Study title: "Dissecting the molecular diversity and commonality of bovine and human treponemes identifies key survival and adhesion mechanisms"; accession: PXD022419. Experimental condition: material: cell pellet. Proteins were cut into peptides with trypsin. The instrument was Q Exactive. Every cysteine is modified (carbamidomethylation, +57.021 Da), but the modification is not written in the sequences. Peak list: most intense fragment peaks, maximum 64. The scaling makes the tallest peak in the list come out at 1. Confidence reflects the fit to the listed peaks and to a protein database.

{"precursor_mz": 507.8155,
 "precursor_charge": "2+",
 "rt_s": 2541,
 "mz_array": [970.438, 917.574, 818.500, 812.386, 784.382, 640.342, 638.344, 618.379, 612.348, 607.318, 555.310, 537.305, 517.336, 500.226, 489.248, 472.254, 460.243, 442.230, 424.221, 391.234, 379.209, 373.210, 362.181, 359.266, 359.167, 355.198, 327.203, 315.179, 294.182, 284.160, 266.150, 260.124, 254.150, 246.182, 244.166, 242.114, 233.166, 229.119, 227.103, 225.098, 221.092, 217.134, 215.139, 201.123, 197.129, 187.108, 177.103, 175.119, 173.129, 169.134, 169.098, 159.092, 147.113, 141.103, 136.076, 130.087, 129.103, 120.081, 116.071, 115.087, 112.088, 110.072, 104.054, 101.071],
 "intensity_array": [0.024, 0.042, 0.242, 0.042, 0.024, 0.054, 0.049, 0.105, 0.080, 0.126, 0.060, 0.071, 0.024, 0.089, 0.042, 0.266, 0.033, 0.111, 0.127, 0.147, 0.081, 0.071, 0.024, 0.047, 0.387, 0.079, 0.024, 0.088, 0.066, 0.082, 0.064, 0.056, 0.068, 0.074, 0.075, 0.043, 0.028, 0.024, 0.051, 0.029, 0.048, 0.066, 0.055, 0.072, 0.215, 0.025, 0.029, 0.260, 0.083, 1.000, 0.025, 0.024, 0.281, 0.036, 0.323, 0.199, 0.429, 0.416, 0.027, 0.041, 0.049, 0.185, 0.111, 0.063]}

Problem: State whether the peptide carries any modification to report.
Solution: Modifications to report: none.

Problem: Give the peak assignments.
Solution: 147.113 [y1 +K], 246.182 [y2 +V], 359.266 [y3 +L], 517.336 [y5 +GT], 618.379 [y6 +T], 818.500 [y8 +SL], 917.574 [y9 +V], 197.129 [b2 +PV], 284.160 [b3 +S], 555.310 [b6 +LTG], 129.103 [y1-H2O], 130.087 [y1-NH3], 266.150 [b3-H2O], 537.305 [b6-H2O], 169.134 [a2], 242.114 [int. TGT-H2O], 260.124 [int. TGT], 373.210 [int. LTGT]

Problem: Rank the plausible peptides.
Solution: PVSLTGTLVK
Confidence: very strong

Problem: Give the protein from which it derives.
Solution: Thiol peroxidase (FUT82_11250, A0AAE6IV94, Treponema phagedenis), residues 9 to 18 (other genes whose proteins hold it: 1).

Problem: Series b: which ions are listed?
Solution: b2, b3 and b6.

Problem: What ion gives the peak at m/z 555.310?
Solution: That peak, m/z 555.310, is b6: the first 6 residues (PVSLTG), charge 1+.